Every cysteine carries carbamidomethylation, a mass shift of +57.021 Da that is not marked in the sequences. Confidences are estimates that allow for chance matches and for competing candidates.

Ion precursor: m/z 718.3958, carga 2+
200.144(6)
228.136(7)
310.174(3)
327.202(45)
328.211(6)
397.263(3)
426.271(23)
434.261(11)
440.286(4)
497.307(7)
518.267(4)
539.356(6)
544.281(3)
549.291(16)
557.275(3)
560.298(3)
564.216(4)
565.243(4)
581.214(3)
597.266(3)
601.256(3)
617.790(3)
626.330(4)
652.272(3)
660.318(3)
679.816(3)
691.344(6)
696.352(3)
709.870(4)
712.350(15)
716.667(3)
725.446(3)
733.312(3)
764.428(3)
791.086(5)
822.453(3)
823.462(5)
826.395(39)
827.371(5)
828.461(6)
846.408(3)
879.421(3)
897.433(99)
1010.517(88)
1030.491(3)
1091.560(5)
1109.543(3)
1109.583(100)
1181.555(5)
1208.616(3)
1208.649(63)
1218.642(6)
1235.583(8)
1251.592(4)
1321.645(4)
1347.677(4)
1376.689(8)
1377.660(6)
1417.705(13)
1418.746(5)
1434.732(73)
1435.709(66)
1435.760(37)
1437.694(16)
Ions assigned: 228.136: b(2); 310.174: b(3)-NH3; 327.202: b(3); 426.271: b(4); 434.261: y(4); 539.356: b(5); 549.291: y(5); 712.350: y(6); 826.395: y(7); 879.421: y(8)-H2O; 897.433: y(8); 1010.517: y(9); 1109.583: y(10); 1208.649: y(11)
Top hit: NIVVLANYDTSVK (0.99)
Calculated mass: 1434.7718 Da | Mass error: +3.6 ppm | Backbone bonds with an ion: 8 of 12 | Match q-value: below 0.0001 | Measured neutral mass: 1434.777 Da | Order taken from the database: N1-I2, T10-K13

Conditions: Sample from Chryseobacterium nematophagum. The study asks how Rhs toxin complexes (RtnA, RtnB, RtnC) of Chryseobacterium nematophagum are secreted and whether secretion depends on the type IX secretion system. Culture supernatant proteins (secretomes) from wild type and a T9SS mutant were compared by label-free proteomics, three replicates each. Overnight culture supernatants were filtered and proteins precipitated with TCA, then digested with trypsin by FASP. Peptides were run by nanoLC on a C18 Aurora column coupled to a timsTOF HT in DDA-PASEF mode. The sample: material: culture supernatant (secreted proteins); genotype: wild type; time: overnight culture; extract: TCA precipitation. Protein digestion was performed with trypsin. Note that the instrument was timsTOF HT.